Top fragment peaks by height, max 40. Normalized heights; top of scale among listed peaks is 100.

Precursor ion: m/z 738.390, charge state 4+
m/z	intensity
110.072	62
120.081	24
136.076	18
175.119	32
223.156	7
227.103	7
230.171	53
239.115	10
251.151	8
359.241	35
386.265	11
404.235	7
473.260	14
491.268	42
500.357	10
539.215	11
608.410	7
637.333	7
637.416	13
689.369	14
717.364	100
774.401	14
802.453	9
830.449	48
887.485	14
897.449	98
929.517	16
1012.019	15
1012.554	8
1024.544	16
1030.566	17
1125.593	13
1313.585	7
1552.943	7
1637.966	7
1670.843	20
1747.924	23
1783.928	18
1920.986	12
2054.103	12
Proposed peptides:
1. (+229.16)-SSSPELVTHLK(+229.16)WDDPYYDIAR (very strong)
Chemical formula: C129[13C]8H206N30[15N]2O40 | Cleavages seen: 13 of 20 | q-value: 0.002 | From protein: Rho GTPase-activating protein 1 (ARHGAP1, Q07960) | Taxon: Homo sapiens
Interpreted peaks: y1 at 175.119, y3 at 359.241, y5 at 637.333, y7 at 897.449, y10 at 1313.585, y11 at 1670.843, y12 at 1783.928, y13 at 1920.986, b2 at 404.235, b3 at 491.268, b5 at 717.364, b6 at 830.449, b7 at 929.517, b8 at 1030.566, b11 at 1637.966, b14 at 2054.103, b3-H2O at 473.260, b8-H2O at 1012.554, a5 at 689.369, a6 at 802.453, int HL-CO at 223.156, int PE at 227.103, int TH at 239.115, int HL at 251.151, int DPYY at 539.215, int HLK(+229.16) at 608.410, int K(+229.16)WDD at 774.401, immonium H at 110.072, immonium Y at 136.076, cleaved tag at 230.171

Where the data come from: The sample originates from Homo sapiens. Sample conditions: strain: iPSC line with NKX2-1 GFP and SFTPC tdTomato reporters; material: iPSC-derived alveolar epithelial type 2 cells; genotype: doxycycline-inducible KRAS G12D in AAVS1; extract: whole proteome; tmt mix: doxycycline vs vehicle. The digest was prepared with trypsin. Measurements were performed with Q Exactive HF-X as the instrument. The software merged each recognised isotope cluster into one peak at charge 1.